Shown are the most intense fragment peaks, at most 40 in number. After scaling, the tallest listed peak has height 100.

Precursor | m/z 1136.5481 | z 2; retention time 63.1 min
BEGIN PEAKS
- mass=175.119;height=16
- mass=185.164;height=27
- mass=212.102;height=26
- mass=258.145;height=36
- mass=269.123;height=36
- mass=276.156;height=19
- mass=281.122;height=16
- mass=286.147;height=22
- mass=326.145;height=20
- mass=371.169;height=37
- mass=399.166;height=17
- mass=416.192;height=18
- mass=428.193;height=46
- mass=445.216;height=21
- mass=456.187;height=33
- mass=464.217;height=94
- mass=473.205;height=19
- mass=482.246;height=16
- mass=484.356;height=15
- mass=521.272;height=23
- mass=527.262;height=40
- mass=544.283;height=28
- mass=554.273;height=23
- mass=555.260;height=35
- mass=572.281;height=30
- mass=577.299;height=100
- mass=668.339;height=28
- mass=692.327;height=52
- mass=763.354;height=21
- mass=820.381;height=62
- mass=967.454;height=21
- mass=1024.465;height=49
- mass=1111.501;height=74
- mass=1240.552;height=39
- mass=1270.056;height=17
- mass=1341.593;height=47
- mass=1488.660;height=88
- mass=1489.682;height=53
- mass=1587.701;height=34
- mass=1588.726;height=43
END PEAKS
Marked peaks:
* 185.164 = a2
* 212.102 = int. PN
* 258.145 = y2-H2O
* 269.123 = int. GPN
* 276.156 = y2
* 326.145 = int. GPNG
* 416.192 = int. PNGF
* 464.217 = y4
* 521.272 = b6-NH3
* 577.299 = y5
* 668.339 = b7-NH3
* 692.327 = y6
* 763.354 = y7
* 820.381 = y8
* 967.454 = y9
* 1024.465 = y10
* 1111.501 = y11
* 1240.552 = y12
* 1341.593 = y13
* 1488.660 = y14
Ranking:
#1 LVGPNGFVFTESGFGADIGMEK: 0.99
Mods: none
Chemical formula: C103H154N24O32S
Intensity explained: 61%
Bonds covered: 12 of 21
Stretches of unproven order: L1-V8, G19-M20, E21-K22

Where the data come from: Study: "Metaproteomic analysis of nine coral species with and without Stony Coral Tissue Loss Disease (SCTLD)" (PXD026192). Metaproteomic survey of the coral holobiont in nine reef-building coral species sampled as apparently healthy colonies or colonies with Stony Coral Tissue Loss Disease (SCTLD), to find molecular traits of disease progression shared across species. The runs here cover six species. Conditions of this sample: organism: Dichocoenia stokesii; material: coral nubbin (tissue with skeleton). Proteolytic enzyme: trypsin. Analysis was carried out on Orbitrap Fusion Lumos.